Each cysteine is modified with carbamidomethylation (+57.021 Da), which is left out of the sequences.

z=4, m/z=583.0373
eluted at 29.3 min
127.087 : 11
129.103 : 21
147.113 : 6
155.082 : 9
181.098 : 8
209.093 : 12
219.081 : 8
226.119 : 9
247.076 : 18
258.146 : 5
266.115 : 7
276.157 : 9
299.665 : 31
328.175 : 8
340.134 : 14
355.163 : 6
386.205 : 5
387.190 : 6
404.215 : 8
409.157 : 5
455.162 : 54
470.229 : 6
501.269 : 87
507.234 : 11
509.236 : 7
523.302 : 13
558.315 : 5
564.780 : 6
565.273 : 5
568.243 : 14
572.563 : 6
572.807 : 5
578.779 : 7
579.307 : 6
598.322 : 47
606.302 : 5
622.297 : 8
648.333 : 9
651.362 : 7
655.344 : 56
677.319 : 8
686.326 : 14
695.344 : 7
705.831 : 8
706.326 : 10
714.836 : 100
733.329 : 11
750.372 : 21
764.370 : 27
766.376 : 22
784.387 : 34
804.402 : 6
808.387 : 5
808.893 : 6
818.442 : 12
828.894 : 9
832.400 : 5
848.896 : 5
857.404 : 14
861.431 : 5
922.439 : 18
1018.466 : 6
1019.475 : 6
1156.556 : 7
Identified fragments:
- y1 +K, 147.113
- y2 +E, 276.157
- y3 +Q, 404.215
- y4 +P, 501.269
- y5 +P, 598.322
- y5^2, 299.665
- y6 +G, 655.344
- y6^2, 328.175
- y7 +E, 784.387
- y13^2, 695.344
- y15^2 +PE, 808.387
- y1-H2O, 129.103
- y2-H2O, 258.146
- y3-H2O, 386.205
- y3-NH3, 387.190
- y7-H2O, 766.376
- b2-H2O, 209.093
- b3-H2O, 340.134
- b4-H2O, 455.162
- b5-H2O, 568.243
- b8-H2O, 922.439
- b10-H2O, 1156.556
- b11-H2O^2, 622.297
- b12-H2O^2, 686.326
- b13-H2O^2, 714.836
- b14-H2O^2, 764.370
- b15-H2O^2, 828.894
- b16-H2O^2, 857.404
- precursor-NH3^4, 578.779
- int(GP-CO), 127.087
- int(GP), 155.082
- int(MD-CO), 219.081
- int(PQ), 226.119
- int(MD), 247.076
- int(PQE), 355.163
- int(PHSQG), 507.234
- int(PHSQGV), 606.302
- y15^2 13C, 808.893
Call: EPMDLKPEPHSQGVEGPPQEK (90%)
Elemental formula: C100H157N27O35S; Calculated mass: 2328.1056 Da; Error: +6.2 ppm; Bond coverage: 9 of 20; From protein: E3 ubiquitin-protein ligase RNF25 (RNF25, Q96BH1); Residues: 381-401; Taxon: Homo sapiens; Neutral mass: 2328.120 Da; Order taken from the database: E1-K6, P7-E8, P9-V14

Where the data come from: Biological source: Homo sapiens. Protease: trypsin. Frag. method: HCD.